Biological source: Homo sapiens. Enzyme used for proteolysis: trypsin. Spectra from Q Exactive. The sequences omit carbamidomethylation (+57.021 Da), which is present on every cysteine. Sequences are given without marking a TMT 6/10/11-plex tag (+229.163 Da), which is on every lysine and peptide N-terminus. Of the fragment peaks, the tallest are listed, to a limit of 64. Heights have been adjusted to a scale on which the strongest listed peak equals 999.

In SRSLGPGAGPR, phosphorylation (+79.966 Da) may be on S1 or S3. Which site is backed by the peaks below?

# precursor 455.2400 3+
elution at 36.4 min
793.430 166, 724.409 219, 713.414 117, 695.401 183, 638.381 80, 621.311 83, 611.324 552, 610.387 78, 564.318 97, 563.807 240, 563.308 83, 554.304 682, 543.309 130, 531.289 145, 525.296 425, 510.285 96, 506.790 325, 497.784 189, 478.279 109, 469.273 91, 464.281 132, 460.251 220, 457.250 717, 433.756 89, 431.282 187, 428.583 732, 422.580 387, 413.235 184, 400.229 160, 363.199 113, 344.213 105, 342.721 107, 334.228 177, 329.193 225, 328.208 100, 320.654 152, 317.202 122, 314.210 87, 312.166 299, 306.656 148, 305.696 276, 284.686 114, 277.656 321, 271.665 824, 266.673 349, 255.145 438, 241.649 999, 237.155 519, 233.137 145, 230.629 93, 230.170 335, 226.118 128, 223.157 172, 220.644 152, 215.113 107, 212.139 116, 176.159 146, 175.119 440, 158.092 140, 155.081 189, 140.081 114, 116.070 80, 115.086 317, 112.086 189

S3 is the site: SRS(+79.97)LGPGAGPR. The assignment to S3 agrees with b2 2+ at 237.155 and b1 at 317.202, while the assignment to S1 does not.

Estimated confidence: very high, 99%
Assignments:
* 271.665 = b3-H3PO4 2+
* 457.250 = y5
* 554.304 = y6
* 611.324 = y7
* 237.155 = b2 2+
* 175.119 = y1
* 255.145 = y2-NH3
* 422.580 = p-H3PO4 3+
* 230.170 = tag ion
* 277.656 = y6 2+
* 312.166 = y3-NH3
* 329.193 = y3
* 724.409 = y8
* 112.086 = imm. R-NH3
* 497.784 = b9-H3PO4 2+
* 155.081 = GP internal
* 793.430 = y9-H3PO4
* 400.229 = y4
* 320.654 = b3 2+
* 158.092 = y1-NH3
* 226.118 = PGA internal
* 317.202 = b1
* 328.208 = b4-H3PO4 2+
* 469.273 = b8-H3PO4 2+
* 433.756 = b7-H3PO4 2+